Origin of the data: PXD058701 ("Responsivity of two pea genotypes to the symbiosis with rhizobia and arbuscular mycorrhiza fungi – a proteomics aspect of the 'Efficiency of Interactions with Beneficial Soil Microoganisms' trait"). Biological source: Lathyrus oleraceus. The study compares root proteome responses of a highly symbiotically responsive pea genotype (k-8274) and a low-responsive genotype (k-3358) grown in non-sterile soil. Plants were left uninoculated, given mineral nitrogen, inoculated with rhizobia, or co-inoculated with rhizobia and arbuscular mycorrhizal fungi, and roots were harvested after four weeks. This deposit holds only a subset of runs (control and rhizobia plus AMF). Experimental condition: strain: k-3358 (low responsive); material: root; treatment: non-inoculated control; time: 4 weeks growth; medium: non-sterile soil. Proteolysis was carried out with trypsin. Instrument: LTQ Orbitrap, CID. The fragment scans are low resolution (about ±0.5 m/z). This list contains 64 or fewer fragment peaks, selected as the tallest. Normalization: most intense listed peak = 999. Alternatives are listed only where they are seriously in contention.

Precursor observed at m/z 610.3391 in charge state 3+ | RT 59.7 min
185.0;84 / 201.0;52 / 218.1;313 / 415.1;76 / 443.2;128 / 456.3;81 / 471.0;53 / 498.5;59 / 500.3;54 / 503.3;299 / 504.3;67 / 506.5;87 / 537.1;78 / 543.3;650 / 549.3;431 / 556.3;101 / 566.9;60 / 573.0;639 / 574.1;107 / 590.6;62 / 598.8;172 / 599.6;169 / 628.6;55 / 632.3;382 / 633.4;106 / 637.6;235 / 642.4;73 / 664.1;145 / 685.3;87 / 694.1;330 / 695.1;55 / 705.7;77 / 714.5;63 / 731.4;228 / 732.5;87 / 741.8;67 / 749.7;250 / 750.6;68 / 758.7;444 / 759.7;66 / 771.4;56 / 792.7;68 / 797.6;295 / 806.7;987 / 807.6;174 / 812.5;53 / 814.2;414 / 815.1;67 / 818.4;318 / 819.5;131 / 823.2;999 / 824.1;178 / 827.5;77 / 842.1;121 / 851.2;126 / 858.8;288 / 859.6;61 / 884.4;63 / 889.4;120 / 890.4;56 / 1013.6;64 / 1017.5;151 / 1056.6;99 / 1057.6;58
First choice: LAEEIKKGAASVEGVEAK (prob. 0.99)
Mods: none
Share of listed intensity explained: 63%
Source protein: NAD(P)H dehydrogenase (quinone) (KIW84_072770, A0A9D4VPG2)
Position in protein: 20-37
Taxon: Pisum sativum
Precursor neutral mass: 1827.995 Da
Stretches of unproven order: G8-A9, G14-E16
Peak annotations: 823.2 (y16^2), 806.7 (b16^2), 573.0 (y17^3 or y12^2), 758.7 (y15^2), 632.3 (y6), 694.1 (y14^2), 818.4 (y8), 218.1 (y2), 503.3 (y5), 797.6 (b16-H2O^2), 858.8 (y17^2), 637.6 (y13^2), 731.4 (y7), 1017.5 (y11), 664.1 (b13^2), 819.5 (y8 iso1), 443.2 (b4), 842.1 (b17^2), 889.4 (y9), 633.4 (y6 iso1), 556.3 (b5), 685.3 (y14-NH3^2 or y14-H2O^2), 506.5 (b10^2), 732.5 (y7 iso1), 185.0 (b2), 504.3 (y5 iso1), 890.4 (y9 iso1), 812.5 (b7), 201.0 (y2-NH3)